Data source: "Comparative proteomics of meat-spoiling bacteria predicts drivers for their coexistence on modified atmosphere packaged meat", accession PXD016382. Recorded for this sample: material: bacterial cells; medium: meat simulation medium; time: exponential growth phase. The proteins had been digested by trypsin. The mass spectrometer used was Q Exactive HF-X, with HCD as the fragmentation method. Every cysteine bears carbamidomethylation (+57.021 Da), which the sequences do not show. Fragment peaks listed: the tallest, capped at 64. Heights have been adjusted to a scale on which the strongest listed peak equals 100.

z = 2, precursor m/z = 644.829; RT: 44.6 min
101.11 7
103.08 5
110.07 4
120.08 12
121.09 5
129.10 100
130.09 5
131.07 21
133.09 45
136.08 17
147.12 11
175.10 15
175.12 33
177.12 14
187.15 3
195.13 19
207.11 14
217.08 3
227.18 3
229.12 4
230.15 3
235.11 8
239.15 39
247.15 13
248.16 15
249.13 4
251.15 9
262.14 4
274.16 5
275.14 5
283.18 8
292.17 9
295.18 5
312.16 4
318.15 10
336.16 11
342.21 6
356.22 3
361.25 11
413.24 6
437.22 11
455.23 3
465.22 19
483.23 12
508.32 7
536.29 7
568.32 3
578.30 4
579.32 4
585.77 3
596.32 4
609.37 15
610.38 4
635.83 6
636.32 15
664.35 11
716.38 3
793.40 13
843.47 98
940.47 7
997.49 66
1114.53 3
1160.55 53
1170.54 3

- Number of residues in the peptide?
  10 residues in total.

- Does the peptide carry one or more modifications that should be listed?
  No modification to report.

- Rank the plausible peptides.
  KYGFEQVFDR, probability 0.99

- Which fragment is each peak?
  101.11 (a1); 120.08 (imm(F)); 136.08 (imm(Y)); 175.12 (y1); 274.16 (b2-H2O); 275.14 (b2-NH3); 292.17 (b2); 437.22 (y3); 536.29 (y4); 635.83 (precursor-H2O++); 636.32 (precursor-NH3++); 664.35 (y5); 793.40 (y6); 940.47 (y7); 997.49 (y8); 1114.53 (b9); 1160.55 (y9)

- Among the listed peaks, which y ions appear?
  y1, y3, y4, y5, y6, y7, y8 and y9.

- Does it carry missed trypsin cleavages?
  1, C-terminal to K1.

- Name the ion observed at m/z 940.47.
  m/z 940.47, ion y7, the last 7 residues (FEQVFDR), charge 1+.

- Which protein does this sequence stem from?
  GNAT family N-acetyltransferase (MX635_03205, A0AAW8R8X5, Carnobacterium divergens), residues 122 to 131 (shared; other genes: 1).